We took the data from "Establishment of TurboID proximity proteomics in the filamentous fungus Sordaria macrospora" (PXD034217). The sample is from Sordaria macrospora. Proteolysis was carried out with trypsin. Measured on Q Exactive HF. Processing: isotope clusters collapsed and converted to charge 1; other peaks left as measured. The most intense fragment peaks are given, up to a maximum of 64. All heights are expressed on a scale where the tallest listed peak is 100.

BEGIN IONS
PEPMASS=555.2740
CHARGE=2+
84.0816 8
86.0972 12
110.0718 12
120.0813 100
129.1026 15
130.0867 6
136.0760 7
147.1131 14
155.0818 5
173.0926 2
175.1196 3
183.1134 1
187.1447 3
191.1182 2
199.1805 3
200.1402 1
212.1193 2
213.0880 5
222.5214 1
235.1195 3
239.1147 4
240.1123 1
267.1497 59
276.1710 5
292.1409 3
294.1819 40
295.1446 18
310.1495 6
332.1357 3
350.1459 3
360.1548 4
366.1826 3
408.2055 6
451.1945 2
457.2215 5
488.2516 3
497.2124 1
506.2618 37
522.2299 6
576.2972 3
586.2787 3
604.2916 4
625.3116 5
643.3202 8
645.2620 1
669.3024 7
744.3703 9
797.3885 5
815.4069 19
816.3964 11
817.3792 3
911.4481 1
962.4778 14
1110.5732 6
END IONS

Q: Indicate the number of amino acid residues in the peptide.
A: Length: 9 residues.

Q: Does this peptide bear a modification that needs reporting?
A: No.

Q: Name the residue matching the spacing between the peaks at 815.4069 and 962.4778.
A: That is a gap of 147.0709, so it matches phenylalanine (F) (residue mass 147.0684).

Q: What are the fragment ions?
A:
| m/z | ion |
|---|---|
| 147.1131 | y1 +K |
| 294.1819 | y2 +F |
| 506.2618 | y4 +PD |
| 643.3202 | y5 +H |
| 744.3703 | y6 +T |
| 815.4069 | y7 +A |
| 408.2055 | y7 2+ |
| 962.4778 | y8 +F |
| 295.1446 | b2 +FF |
| 366.1826 | b3 +A |
| 604.2916 | b5 +TH |
| 129.1026 | y1-H2O |
| 130.0867 | y1-NH3 |
| 276.1710 | y2-H2O |
| 488.2516 | y4-H2O |
| 625.3116 | y5-H2O |
| 797.3885 | y7-H2O |
| 586.2787 | b5-H2O |
| 267.1497 | a2 |
| 576.2972 | a5 |
| 155.0818 | internal AT-H2O |
| 173.0926 | internal AT |
| 213.0880 | internal PD |
| 235.1195 | internal HP |
| 239.1147 | internal TH |
| 292.1409 | internal ATH-H2O |
| 310.1495 | internal ATH |
| 350.1459 | internal HPD |
| 360.1548 | internal PDF |
| 451.1945 | internal THPD |
| 457.2215 | internal FATH |
| 497.2124 | internal HPDF |
| 84.0816 | imm K-NH3 |
| 110.0718 | imm H |
| 120.0813 | imm F |

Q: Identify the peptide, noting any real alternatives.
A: FFATHPDFK (0.99)